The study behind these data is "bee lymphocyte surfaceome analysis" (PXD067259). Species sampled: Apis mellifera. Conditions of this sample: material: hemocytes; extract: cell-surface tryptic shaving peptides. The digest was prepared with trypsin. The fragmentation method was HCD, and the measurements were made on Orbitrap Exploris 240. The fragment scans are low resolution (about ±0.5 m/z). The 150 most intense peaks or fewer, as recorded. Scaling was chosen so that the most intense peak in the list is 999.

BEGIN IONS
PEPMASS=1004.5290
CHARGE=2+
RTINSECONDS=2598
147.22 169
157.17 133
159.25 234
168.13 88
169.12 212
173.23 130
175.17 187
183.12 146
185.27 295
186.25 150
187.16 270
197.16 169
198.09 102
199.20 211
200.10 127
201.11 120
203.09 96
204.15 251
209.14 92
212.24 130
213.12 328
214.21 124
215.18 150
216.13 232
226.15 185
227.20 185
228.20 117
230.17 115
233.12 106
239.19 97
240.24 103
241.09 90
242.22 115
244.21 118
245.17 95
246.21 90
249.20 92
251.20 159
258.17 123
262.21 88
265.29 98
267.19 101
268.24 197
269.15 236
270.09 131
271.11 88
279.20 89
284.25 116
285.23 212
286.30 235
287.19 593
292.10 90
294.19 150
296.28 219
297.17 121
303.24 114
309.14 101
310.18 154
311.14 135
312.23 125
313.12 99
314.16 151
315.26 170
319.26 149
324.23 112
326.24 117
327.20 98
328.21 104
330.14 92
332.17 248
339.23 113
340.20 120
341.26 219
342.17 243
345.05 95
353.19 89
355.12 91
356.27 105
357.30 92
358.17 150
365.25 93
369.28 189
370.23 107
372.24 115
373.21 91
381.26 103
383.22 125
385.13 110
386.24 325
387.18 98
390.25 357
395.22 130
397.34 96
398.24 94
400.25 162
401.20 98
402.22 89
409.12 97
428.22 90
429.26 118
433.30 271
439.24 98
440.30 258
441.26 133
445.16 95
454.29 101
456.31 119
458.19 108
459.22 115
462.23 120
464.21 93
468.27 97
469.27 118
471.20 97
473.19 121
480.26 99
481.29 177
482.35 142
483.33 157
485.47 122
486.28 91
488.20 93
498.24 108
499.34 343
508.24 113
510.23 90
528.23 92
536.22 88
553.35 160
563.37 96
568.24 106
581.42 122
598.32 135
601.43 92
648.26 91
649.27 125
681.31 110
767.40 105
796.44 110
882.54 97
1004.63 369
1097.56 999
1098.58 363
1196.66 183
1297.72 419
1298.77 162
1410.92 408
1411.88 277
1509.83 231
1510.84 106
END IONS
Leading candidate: IVTNAVITVPAYFNDSQR
Probability correct: 99%
Chemical formula: C90H142N24O28; Theoretical neutral mass: 2007.0425 Da; Share of listed intensity explained: 27%; Bond coverage: 10 of 17; Measured neutral mass: 2007.043 Da; Order taken from the database: I1-V2, T3-N4, P10-D15
Matched peaks: 157.17 y(1)-H2O, 175.17 y(1), 185.27 a(2), 213.12 b(2), 285.23 y(2)-H2O, 286.30 a(3), 296.28 b(3)-H2O, 303.24 y(2), 372.24 y(3)-H2O, 390.25 y(3), 428.22 b(4), 481.29 b(5)-H2O, 499.34 b(5), 581.42 b(6)-NH3, 598.32 b(6), 1097.56 y(9), 1098.58 y(9)+i, 1196.66 y(10), 1297.72 y(11), 1298.77 y(11)+i, 1410.92 y(12), 1411.88 y(12)+i, 1509.83 y(13), 1510.84 y(13)+i